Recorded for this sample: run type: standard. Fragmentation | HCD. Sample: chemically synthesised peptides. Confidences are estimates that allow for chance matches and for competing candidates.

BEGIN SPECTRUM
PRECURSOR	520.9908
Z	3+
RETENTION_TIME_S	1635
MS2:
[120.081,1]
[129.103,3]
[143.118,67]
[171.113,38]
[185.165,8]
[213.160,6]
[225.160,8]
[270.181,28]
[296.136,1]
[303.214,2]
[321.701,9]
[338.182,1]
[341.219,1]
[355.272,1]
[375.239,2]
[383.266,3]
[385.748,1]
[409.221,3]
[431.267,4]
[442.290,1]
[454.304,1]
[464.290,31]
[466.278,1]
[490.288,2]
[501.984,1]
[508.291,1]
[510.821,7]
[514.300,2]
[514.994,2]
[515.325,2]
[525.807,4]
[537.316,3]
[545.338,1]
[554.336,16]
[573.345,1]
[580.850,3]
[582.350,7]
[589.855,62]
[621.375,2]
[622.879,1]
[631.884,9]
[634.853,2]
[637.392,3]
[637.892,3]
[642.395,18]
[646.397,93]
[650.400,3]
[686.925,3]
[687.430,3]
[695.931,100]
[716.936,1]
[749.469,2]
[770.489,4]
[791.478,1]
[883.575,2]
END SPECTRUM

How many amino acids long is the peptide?
Its length is 14 residues.

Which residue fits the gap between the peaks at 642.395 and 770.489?
Spacing 128.094 -> lysine (K), residue mass 128.095.

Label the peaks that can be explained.
- 303.214: y2 +RK
- 545.338: y4 +LE
- 642.395: y5 +P
- 321.701: y5 2+
- 770.489: y6 +K
- 385.748: y6 2+
- 883.575: y7 +L
- 442.290: y7 2+
- 510.821: y8 2+ +H
- 554.336: y9 2+ +S
- 589.855: y10 2+ +A
- 646.397: y11 2+ +L
- 431.267: y11 3+
- 695.931: y12 2+ +V
- 464.290: y12 3+
- 501.984: y13 3+ +I
- 171.113: b2 +GI
- 270.181: b3 +V
- 383.266: b4 +L
- 454.304: b5 +A
- 791.478: b8 +SHL
- 129.103: y1-H2O
- 580.850: y10-H2O 2+
- 637.392: y11-H2O 2+
- 686.925: y12-H2O 2+
- 143.118: a2
- 355.272: a4
- 185.165: int(IV-CO)
- 213.160: int(IV)
- 296.136: int(ASH)
- 338.182: int(SHL)
- 409.221: int(LASH)
- 466.278: int(SHLK)
- 637.892: y11-H2O 2+ isotope
- 687.430: y12-H2O 2+ isotope

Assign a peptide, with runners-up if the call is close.
GIVLASHLKPLERK (almost certain)